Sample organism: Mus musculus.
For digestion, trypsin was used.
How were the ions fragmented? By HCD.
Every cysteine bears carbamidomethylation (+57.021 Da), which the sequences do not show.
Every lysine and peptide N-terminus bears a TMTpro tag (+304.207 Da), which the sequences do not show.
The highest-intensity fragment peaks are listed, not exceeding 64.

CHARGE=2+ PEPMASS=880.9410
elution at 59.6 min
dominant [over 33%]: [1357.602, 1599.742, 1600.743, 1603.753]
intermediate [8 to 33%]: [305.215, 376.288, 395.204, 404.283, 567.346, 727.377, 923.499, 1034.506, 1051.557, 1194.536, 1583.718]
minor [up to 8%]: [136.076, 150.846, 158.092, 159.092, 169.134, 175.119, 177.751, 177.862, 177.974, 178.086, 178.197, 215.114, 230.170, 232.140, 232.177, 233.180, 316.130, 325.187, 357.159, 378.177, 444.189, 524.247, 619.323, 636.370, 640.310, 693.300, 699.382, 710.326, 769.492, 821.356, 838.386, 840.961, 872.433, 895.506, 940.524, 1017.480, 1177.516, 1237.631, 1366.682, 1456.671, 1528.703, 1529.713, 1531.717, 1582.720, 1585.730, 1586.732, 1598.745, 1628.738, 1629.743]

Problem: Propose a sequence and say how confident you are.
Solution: VYCPVQWEYGR - 99%

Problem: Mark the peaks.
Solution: 136.076: imm(Y); 158.092: y1-NH3; 159.092: imm(W); 175.119: y1; 215.114: y2-NH3; 232.140: y2; 305.215: cleaved tag; 316.130: int(WE); 325.187: int(PVQ); 357.159: int(CPV); 376.288: a1; 378.177: y3-NH3; 395.204: y3; 404.283: b1; 444.189: int(QWE); 524.247: y4; 567.346: b2; 640.310: int(PVQWE); 693.300: y5-NH3; 699.382: a3; 710.326: y5; 727.377: b3; 821.356: y6-NH3; 838.386: y6; 872.433: prec-NH3²⁺; 895.506: a5; 923.499: b5; 1017.480: y8-NH3; 1034.506: y8; 1051.557: b6; 1177.516: y9-NH3; 1194.536: y9; 1237.631: b7; 1357.602: y10; 1366.682: b8